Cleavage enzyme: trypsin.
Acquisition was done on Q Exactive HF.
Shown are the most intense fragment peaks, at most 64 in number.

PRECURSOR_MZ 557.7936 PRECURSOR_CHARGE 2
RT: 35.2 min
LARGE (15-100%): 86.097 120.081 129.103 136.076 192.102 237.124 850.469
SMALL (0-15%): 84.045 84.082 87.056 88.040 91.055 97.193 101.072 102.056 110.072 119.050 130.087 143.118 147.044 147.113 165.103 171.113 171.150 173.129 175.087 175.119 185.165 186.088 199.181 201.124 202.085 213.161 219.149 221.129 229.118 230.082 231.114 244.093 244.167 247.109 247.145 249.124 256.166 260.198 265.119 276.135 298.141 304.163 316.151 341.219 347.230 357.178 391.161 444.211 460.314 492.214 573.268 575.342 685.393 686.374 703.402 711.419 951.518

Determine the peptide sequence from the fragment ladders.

Since the precursor at m/z 557.7936 has charge 2+, its neutral mass is 1113.573 Da.

Beginning at water plus a proton (19.018), read the y ions from the C-terminus:
y1 147.113: +128.095 = K
y2 260.198: +113.085 = L/I
y3 347.230: +87.032 = S
y4 460.314: +113.084 = L/I
y5 575.342: +115.028 = D
y6 703.402: +128.060 = Q
y7 850.469: +147.067 = F
y8 951.518: +101.049 = T
The last y ion falls 163.06 short of MH+, which corresponds to Y

The peptide assignment is YTFQDLSLK, for which the calculated mass is 1113.571 Da. The mass differences alone cannot distinguish L from I.

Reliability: confident, 99%
Fragment ions: {"imm Q-17": 84.045, "imm K-17": 84.082, "imm L/I": 86.097, "imm D": 88.040, "imm Q": 101.072, "imm F": 120.081, "y1-18": 129.103, "y1-17": 130.087, "imm Y": 136.076, "y1": 147.113, "int(LS-28)": 173.129, "int(LS)": 201.124, "int(TF-28)": 221.129, "int(DL)": 229.118, "int(TF-18)": 231.114, "a2": 237.124, "int(QD)": 244.093, "b2-18": 247.109, "int(TF)": 249.124, "y2": 260.198, "b2": 265.119, "int(FQ)": 276.135, "int(DLS-18)": 298.141, "int(DLS)": 316.151, "y3": 347.230, "int(QDL)": 357.178, "int(FQD)": 391.161, "int(QDLS)": 444.211, "y4": 460.314, "int(TFQD)": 492.214, "y5": 575.342, "y6-18": 685.393, "y6-17": 686.374, "y6": 703.402, "y7": 850.469, "y8": 951.518}